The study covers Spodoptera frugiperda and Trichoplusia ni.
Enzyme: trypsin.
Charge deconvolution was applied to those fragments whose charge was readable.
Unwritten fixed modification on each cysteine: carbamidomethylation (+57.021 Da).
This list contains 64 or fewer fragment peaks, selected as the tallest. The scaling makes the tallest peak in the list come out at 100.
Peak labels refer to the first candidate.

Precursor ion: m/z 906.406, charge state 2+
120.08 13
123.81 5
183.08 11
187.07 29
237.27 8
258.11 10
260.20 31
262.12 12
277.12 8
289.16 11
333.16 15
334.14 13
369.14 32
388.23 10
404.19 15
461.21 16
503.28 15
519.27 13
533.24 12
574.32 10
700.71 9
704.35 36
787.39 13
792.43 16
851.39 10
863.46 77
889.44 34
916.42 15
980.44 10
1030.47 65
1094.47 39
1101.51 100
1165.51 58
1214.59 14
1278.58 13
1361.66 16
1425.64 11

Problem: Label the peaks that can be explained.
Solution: y(10)-CH4SO (1101.51); y(9)-CH4SO (1030.47); b(11) (1165.51); y(9) (1094.47); y(6) (704.35); b(4)-H2O (369.14); y(12)-CH4SO (1361.66); y(11)-CH4SO (1214.59); y(11) (1278.58); y(7)-CH4SO (787.39); internal GEF (334.14); imm(F) (120.08); y(4) (519.27); y(2) (289.16); y(12) (1425.64); b(2)-H2O (183.08); b(3) (258.11); y(8) (980.44); y(7) (851.39); y(3) (388.23)

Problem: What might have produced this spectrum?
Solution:
1. EAGEFLANEM(ox)GQMVNR	firm

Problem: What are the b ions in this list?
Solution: b3 and b11.

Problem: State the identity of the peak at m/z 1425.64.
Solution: Ion: y(12). m/z: 1425.64. Corresponds to the last 12 residues (FLANEMGQMVNR), charge 1+.

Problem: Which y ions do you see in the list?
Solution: y2, y3, y4, y6, y7, y8, y9, y11 and y12.

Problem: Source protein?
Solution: Glycerol-3-phosphate dehydrogenase (LOC113493170, A0A7E5VEY1, Trichoplusia ni), residues 604 to 619.